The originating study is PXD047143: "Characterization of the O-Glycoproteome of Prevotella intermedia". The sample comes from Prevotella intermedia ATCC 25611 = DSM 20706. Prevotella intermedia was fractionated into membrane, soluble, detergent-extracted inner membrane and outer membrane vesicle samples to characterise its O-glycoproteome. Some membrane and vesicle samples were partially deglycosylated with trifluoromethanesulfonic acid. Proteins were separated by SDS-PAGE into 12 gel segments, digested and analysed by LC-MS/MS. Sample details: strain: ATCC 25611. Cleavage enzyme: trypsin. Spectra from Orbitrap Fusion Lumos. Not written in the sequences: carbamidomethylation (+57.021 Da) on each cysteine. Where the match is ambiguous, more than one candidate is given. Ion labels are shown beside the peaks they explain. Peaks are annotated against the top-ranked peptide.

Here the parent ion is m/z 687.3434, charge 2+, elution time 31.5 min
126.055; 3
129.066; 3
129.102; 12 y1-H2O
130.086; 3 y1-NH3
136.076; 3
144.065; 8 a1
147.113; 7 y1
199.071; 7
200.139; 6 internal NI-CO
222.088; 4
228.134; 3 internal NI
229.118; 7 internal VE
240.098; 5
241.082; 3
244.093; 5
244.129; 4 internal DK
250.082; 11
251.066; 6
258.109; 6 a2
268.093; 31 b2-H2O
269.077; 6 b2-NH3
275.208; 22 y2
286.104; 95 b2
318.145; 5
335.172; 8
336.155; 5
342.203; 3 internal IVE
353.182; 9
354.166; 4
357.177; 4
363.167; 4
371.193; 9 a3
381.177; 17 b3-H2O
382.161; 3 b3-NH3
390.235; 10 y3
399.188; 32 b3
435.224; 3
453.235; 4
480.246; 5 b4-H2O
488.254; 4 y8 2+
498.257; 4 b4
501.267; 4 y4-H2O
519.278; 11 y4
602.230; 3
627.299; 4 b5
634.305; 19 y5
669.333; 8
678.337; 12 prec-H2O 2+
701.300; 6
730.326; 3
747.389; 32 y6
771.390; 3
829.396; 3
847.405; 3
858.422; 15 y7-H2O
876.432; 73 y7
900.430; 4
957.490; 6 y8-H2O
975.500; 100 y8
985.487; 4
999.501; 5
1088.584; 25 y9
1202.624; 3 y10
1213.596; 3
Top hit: [+42.0106]-ENIVELDEDKK
Estimated probability: 80%